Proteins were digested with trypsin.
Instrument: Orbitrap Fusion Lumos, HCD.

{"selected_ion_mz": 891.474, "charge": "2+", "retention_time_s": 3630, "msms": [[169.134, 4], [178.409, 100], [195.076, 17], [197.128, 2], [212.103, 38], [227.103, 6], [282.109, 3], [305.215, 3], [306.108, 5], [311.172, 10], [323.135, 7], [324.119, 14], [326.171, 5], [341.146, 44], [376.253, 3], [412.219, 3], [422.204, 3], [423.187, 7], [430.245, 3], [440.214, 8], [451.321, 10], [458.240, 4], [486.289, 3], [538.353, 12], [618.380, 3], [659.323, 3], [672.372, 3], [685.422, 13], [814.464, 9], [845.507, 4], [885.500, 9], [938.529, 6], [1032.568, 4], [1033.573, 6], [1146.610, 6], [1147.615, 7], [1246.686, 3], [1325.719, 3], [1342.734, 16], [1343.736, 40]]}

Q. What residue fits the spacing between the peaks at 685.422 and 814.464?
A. The observed gap, 129.042, agrees with the residue mass of glutamate (E), 129.043.

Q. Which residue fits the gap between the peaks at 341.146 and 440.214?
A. gap=99.068; residue=valine (V); residue mass=99.068

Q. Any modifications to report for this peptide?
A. Yes, report a TMTpro tag on K13.

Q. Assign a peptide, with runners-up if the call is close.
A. NPEVPVNFAEFSK[TMTpro], probability 0.99

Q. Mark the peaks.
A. 169.134 int. VP-CO, 195.076 b2-NH3+, 197.128 int. VP, 212.103 b2+, 227.103 int. PE, 305.215 intact tag, 311.172 int. PVN, 323.135 b3-H2O+, 324.119 b3-NH3+, 326.171 int. PEV, 341.146 b3+, 412.219 a4+, 422.204 b4-H2O+, 423.187 b4-NH3+, 440.214 b4+, 451.321 y1+, 458.240 int. PVNF, 538.353 y2+, 685.422 y3+, 814.464 y4+, 885.500 y5+, 1032.568 y6+, 1146.610 y7+, 1147.615 y7+ 13C, 1325.719 y9-NH3+, 1342.734 y9+

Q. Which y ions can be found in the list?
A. y1, y2, y3, y4, y5, y6, y7 and y9.